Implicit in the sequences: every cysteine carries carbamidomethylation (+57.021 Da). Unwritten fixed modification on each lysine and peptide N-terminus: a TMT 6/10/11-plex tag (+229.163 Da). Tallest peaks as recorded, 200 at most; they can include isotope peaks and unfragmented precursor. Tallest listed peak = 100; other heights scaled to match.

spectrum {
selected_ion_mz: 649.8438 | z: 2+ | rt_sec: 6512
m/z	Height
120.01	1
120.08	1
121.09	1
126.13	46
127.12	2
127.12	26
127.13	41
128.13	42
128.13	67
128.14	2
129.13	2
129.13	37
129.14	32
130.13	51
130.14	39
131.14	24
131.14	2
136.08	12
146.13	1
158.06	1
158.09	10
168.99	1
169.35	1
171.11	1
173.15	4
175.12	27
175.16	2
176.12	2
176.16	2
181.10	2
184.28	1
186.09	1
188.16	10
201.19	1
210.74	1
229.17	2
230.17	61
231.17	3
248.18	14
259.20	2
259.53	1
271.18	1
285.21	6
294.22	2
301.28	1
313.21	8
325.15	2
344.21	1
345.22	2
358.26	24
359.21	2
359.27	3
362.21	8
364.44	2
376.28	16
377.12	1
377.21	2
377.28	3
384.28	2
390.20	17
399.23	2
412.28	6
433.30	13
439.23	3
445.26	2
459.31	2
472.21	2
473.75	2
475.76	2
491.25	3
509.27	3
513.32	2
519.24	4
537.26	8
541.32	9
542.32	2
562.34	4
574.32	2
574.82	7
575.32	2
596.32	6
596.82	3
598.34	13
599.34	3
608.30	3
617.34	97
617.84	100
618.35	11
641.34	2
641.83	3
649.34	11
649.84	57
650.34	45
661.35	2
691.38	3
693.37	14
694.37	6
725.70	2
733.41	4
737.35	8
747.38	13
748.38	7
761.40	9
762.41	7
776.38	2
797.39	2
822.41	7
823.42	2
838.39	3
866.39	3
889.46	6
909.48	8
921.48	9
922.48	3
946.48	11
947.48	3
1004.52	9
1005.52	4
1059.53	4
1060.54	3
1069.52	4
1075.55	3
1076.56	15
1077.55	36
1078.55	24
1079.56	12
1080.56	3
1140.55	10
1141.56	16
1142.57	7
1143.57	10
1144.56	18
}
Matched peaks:
- 376.28: y1 +K
- 433.30: y2 +G
- 562.34: y3 +E
- 691.38: y4 +E
- 909.48: y6 +FA
- 390.20: b1 +C
- 537.26: b2 +F
- 608.30: b3 +A
- 737.35: b4 +E
- 866.39: b5 +E
- 358.26: y1-H2O
- 362.21: a1
- 509.27: a2
- 838.39: a5
- 641.34: parent-NH3++
- 649.84: parent++
- 120.08: imm(F)
- 230.17: whole tag
- 126.13: reporter
- 127.12: reporter
- 127.12: reporter
- 127.13: reporter
- 128.13: reporter
- 128.13: reporter
- 128.14: reporter
- 129.13: reporter
- 129.13: reporter
- 129.14: reporter
- 130.13: reporter
- 130.14: reporter
- 131.14: reporter
- 131.14: reporter
- 231.17: whole tag 13C
- 359.27: y1-H2O 13C
- 377.28: y1 13C
Potential peptides:
1. CFAEEGK, 70%

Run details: The biological source of the sample is Homo sapiens. The digestion used trypsin. Fragmentation: HCD; instrument: Q Exactive.